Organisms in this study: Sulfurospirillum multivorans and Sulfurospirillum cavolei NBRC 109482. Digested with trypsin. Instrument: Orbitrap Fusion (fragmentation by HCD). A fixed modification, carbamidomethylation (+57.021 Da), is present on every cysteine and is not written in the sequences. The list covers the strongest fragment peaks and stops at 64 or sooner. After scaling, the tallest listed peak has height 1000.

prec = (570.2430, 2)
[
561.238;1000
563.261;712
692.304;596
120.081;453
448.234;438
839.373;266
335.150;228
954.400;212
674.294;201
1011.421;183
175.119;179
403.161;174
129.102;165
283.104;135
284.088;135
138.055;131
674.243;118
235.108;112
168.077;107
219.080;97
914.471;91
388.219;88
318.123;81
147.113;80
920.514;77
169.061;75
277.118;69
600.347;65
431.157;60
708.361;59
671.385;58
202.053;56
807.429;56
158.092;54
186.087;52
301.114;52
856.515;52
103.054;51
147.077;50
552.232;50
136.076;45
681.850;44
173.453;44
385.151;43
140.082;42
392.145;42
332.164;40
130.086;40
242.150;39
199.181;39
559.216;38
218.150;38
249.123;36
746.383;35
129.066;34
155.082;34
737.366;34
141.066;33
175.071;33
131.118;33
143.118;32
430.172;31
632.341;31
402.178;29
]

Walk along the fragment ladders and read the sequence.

A precursor at m/z 570.2430 with charge 2+ means a neutral mass of 1138.471 Da.

y-ion ladder, read starting at the C-terminus, from H2O plus a proton (19.018):
y1 175.119: +156.101 = R
y2 335.150: +160.031 = C(+57.02)
y3 448.234: +113.084 = L/I
y4 563.261: +115.027 = D
y5 692.304: +129.043 = E
y6 839.373: +147.069 = F
y7 954.400: +115.027 = D
y8 1011.421: +57.021 = G
Beyond the last y ion, up to the whole peptide (MH+): 128.06 = Q

b-ion ladder, read starting at the N-terminus, from a single proton (1.007):
b2 186.087: +185.080 = a gap that could be A + N, or G + Q
b3 301.114: +115.027 = D

Spectrum assigned to QGDFEDLCR (calc. 1138.471 Da). The steps do not tell L from I, so the letters chosen there are not shown by the ladders.

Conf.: secure
Matched peaks: y1 (175.119); y2 (335.150); y3 (448.234); y4 (563.261); y5 (692.304); y6 (839.373); y7 (954.400); y8 (1011.421); b2 (186.087); b3 (301.114); y2-17 (318.123); y5-18 (674.294); b2-18 (168.077); b2-17 (169.061); b3-18 (283.104); b3-17 (284.088); b4-18 (430.172); b4-17 (431.157); b5-18 (559.216); b6-18 (674.243); a2 (158.092); precursor-18^2 (561.238); internal FE-28 (249.123); internal FE (277.118); internal DFE (392.145); immonium F (120.081)